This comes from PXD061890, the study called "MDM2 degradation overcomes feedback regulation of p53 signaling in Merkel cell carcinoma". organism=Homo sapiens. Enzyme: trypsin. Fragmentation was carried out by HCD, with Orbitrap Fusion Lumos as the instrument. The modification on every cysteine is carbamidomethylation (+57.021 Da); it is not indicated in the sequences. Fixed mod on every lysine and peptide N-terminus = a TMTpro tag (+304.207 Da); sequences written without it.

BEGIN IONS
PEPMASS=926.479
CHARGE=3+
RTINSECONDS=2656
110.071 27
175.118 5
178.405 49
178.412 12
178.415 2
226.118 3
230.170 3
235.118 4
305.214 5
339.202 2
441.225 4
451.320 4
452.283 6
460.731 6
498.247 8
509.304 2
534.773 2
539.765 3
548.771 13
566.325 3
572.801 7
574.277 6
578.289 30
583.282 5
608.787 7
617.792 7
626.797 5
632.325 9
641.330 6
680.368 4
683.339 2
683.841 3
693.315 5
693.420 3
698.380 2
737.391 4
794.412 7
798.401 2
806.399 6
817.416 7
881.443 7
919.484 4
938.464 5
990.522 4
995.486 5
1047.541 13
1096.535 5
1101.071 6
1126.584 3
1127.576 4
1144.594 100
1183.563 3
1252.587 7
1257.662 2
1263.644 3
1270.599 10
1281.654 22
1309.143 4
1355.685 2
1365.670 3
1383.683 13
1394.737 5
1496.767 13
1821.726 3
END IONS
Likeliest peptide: FGGGGGGSGGTSSLIHPGALLDSQSTR
Match confidence: 99%
Elemental formula: C111[13C]7H190N34[15N]2O41
Calculated mass: 2776.4065 Da
Explained intensity: 69%
Bond coverage: 22 of 26
Source protein: Meiosis regulator and mRNA stability factor 1 (MARF1, Q9Y4F3)
Protein positions: 116-142
Protein's organism: Homo sapiens
Residues whose order the peaks leave open: S23-T26
Matched peaks: immonium H = 110.071; y1 = 175.118; int PGA = 226.118; int HP = 235.118; intact tag = 305.214; int PGAL = 339.202; b1 = 452.283; b2 = 509.304; b3 = 566.325; y11^2 = 572.801; y5 = 578.289; y12-H2O^2 = 632.325; y12^2 = 641.330; b5 = 680.368; y6 = 693.315; b6 = 737.391; b7 = 794.412; y7 = 806.399; b16^2 = 817.416; b8 = 881.443; y8 = 919.484; b9 = 938.464; y9 = 990.522; b10 = 995.486; y10 = 1047.541; b11 = 1096.535; y11-H2O = 1126.584; y11-NH3 = 1127.576; y11 = 1144.594; b12 = 1183.563; b13-H2O = 1252.587; y12-H2O = 1263.644; b13 = 1270.599; y12 = 1281.654; a14 = 1355.685; b14-H2O = 1365.670; b14 = 1383.683; y13 = 1394.737; b15 = 1496.767